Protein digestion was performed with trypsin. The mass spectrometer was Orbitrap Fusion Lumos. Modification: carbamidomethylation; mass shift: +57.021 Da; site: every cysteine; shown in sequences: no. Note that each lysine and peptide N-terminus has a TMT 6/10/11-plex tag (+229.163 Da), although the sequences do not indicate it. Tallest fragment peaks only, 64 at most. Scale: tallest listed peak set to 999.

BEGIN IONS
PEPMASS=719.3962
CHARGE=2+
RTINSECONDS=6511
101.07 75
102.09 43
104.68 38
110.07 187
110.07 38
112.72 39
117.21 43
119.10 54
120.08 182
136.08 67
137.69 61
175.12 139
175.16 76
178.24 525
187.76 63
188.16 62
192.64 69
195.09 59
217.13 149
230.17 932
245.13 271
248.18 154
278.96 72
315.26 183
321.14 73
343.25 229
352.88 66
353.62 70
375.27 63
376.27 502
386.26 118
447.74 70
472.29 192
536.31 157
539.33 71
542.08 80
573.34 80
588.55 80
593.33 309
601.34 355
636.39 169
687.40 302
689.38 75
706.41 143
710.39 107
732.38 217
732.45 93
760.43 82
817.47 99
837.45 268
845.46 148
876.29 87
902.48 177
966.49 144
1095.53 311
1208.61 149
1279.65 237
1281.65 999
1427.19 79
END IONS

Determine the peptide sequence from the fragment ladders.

Precursor: m/z 719.3962; charge: 2+; neutral mass: 1436.778 Da.

We read the y series from the C-terminus, starting from water plus a proton (19.018):
y1 376.27: +357.25 = K(+229.16)
y2 536.31: +160.04 = C(+57.02)
y3 593.33: +57.02 = G
y4 706.41: +113.08 = L/I
y5 837.45: +131.04 = M
y6 966.49: +129.04 = E
y7 1095.53: +129.04 = E
Beyond the last y ion, up to the whole peptide (MH+): 342.26 = L/I with the terminal +229.16

The b-ion series, read from the N-terminus, with a start of 1.007 (one proton):
b1 343.25: +342.24 = L/I with the terminal +229.16
b2 472.29: +129.04 = E
b3 601.34: +129.05 = E
b4 732.38: +131.04 = M
b5 845.46: +113.08 = L/I
b6 902.48: +57.02 = G
From: last b ion; to: whole peptide (MH+ - H2O); difference: 517.29 = a gap that fits C(+57.02) + K(+229.16) (order open)

Sequence matched: LEEMLGCK (theoretical mass 1436.777 Da). Note that the steps do not separate L from I.

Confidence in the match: very high
Peak annotations: 376.27 y1; 536.31 y2; 593.33 y3; 706.41 y4; 837.45 y5; 966.49 y6; 1095.53 y7; 343.25 b1; 472.29 b2; 601.34 b3; 732.38 b4; 845.46 b5; 902.48 b6; 689.38 y4-NH3; 315.26 a1; 573.34 a3; 817.47 a5; 710.39 prec-H2O(2+); 230.17 whole tag